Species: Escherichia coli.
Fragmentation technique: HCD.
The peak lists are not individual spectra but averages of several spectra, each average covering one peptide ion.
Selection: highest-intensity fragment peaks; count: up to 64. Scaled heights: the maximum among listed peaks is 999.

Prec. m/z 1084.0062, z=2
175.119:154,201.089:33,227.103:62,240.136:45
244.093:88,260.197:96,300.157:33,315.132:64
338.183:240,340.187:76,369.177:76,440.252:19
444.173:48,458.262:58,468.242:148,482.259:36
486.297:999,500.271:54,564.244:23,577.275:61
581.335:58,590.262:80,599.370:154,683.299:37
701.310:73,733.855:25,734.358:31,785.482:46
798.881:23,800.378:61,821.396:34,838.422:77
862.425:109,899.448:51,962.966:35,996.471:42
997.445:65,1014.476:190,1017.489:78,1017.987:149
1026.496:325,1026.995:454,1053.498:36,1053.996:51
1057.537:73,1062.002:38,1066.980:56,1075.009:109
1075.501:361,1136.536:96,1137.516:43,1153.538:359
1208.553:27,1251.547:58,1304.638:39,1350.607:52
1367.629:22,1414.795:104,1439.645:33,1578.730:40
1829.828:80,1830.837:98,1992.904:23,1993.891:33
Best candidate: DQAEKEVVDWETRNEYR 99%
PTMs: none
Formula: C92H139N27O34
Theoretical neutral mass: 2165.9978 Da
Intensity explained: 58%
Cleavages seen: 11 of 16
Source protein: UPF0337 protein YjbJ (yjbJ, P68206)
Residues: 52-68
Order taken from the database: K5-E6, W10-E11, T12-E15
Fragment matches:
175.119:154 y1,201.089:33 internal-AE,227.103:62 unknown,240.136:45 unknown
244.093:88 b2,260.197:96 unknown,300.157:33 unknown,315.132:64 b3
338.183:240 y2,340.187:76 unknown,369.177:76 unknown,440.252:19 unknown
444.173:48 b4,458.262:58 unknown,468.242:148 unknown,482.259:36 unknown
486.297:999 unknown,500.271:54 unknown,564.244:23 y4-17,577.275:61 y8^2
581.335:58 unknown,590.262:80 unknown,599.370:154 unknown,683.299:37 b6-18
701.310:73 b6,733.855:25 y11^2,734.358:31 y11^2 13C,785.482:46 unknown
798.881:23 unknown,800.378:61 b7,821.396:34 y6-17,838.422:77 y6
862.425:109 y13^2,899.448:51 b8,962.966:35 unknown,996.471:42 b9-18
997.445:65 b9-17,1014.476:190 b9,1017.489:78 y16-18^2,1017.987:149 y16-17^2
1026.496:325 y16^2,1026.995:454 y16^2 13C,1053.498:36 unknown,1053.996:51 unknown
1057.537:73 unknown,1062.002:38 unknown,1066.980:56 unknown,1075.009:109 parent-18^2
1075.501:361 parent-17^2,1136.536:96 unknown,1137.516:43 unknown,1153.538:359 y8
1208.553:27 unknown,1251.547:58 y9-17,1304.638:39 unknown,1350.607:52 y10-17
1367.629:22 y10,1414.795:104 unknown,1439.645:33 unknown,1578.730:40 y12-17
1829.828:80 b15,1830.837:98 b15 13C,1992.904:23 b16,1993.891:33 b16 13C